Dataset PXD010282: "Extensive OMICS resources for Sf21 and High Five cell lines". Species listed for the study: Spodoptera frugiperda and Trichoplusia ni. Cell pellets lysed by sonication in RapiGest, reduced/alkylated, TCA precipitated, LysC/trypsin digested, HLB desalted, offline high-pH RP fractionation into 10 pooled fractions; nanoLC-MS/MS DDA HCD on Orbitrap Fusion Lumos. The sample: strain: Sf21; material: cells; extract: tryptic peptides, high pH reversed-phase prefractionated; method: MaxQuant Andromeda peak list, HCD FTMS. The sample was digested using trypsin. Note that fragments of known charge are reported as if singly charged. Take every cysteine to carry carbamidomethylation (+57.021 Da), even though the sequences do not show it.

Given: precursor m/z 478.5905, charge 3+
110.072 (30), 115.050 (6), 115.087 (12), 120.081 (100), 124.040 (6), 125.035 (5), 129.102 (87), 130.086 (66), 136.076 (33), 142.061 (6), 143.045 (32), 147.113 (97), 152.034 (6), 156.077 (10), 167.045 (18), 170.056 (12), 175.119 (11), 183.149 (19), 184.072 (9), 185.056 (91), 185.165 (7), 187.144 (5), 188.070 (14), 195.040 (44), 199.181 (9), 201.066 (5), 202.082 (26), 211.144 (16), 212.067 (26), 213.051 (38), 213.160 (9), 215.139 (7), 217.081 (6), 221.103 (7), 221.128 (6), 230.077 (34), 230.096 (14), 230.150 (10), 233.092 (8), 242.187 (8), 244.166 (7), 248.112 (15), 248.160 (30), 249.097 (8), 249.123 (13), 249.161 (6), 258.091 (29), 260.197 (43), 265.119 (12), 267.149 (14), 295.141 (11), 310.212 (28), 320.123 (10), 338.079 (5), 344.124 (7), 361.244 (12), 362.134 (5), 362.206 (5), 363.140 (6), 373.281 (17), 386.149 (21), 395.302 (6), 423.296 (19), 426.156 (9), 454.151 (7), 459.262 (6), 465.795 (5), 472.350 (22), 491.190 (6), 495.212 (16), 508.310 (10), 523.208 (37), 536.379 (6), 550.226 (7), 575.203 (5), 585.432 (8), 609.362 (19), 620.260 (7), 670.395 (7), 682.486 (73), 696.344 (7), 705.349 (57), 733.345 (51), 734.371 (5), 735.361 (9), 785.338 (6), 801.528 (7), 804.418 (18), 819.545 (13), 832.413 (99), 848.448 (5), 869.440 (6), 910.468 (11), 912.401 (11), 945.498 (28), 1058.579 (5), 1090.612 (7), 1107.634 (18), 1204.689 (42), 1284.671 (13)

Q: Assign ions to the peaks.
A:
y1 147.113
y1-H2O 129.102
y6 682.486
y1-NH3 130.086
internal PCQHPI 733.345
y2 260.197
y10 1204.689
b2-NH3 213.051
internal PCQH 523.208
b2 230.077
immonium H 110.072
internal PIV 310.212
a2 202.082
b2-H2O 212.067
y4 472.350
internal PCQ 386.149
internal PIVI 423.296
y9 1107.634
y3 373.281
y7 819.545
internal CQH 426.156
y2-H2O 242.187
y5 585.432
y9-NH3 1090.612
internal PCQHP 620.260
internal PIVIL 536.379
y3 2+ 187.144
y8-NH3 2+ 465.795

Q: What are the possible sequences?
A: DNPCQHPIVILK, probability 0.99

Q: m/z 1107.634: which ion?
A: The peak at m/z 1107.634 is the ion y9, which here means the last 9 residues (CQHPIVILK), charge 1+.

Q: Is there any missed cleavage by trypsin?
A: None present.